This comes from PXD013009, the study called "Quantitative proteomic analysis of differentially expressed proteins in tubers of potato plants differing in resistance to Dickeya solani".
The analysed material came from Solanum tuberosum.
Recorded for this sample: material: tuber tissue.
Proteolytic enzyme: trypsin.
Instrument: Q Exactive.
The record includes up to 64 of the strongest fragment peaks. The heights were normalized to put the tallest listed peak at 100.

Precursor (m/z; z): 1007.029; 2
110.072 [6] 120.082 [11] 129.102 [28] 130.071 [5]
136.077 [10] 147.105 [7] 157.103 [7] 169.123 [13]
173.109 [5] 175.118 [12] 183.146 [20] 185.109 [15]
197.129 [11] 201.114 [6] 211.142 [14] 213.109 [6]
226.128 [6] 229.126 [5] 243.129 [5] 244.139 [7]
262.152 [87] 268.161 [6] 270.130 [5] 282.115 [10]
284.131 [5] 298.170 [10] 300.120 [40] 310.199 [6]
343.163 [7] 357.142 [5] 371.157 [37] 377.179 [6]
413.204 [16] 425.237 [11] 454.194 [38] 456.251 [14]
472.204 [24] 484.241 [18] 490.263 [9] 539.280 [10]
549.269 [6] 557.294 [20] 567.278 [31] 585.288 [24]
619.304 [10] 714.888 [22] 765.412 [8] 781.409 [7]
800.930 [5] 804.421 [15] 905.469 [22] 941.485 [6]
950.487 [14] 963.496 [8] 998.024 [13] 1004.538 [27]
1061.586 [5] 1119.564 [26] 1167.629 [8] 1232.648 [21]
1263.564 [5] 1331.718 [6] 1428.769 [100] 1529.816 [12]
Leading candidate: LPSDATPVLDVTGKELDSR
Posterior probability: 99%
Runners-up: none in contention
Modifications: none
Chemical formula: C86H145N23O32
Monoisotopic mass: 2012.0426 Da
Explained intensity: 69%
Cleavages seen: 16 of 18
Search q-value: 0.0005
Precursor neutral mass: 2012.043 Da
Residues whose order the peaks leave open: S3-D4, G13-K14
Annotated peaks:
* 175.118 = y(1)
* 262.152 = y(2)
* 377.179 = y(3)
* 490.263 = y(4)
* 619.304 = y(5)
* 804.421 = y(7)
* 905.469 = y(8)
* 1004.538 = y(9)
* 1119.564 = y(10)
* 1232.648 = y(11)
* 1331.718 = y(12)
* 1428.769 = y(13)
* 714.888 = y(13)^2
* 1529.816 = y(14)
* 765.412 = y(14)^2
* 800.930 = y(15)^2
* 950.487 = y(18)^2
* 211.142 = b(2)
* 413.204 = b(4)
* 484.241 = b(5)
* 585.288 = b(6)
* 781.409 = b(8)
* 244.139 = y(2)-H2O
* 941.485 = y(18)-H2O^2
* 567.278 = b(6)-H2O
* 557.294 = a(6)
* 998.024 = precursor-H2O^2
* 197.129 = internal PV
* 300.120 = internal PSD
* 371.157 = internal PSDA
* 425.237 = internal PVLD
* 472.204 = internal PSDAT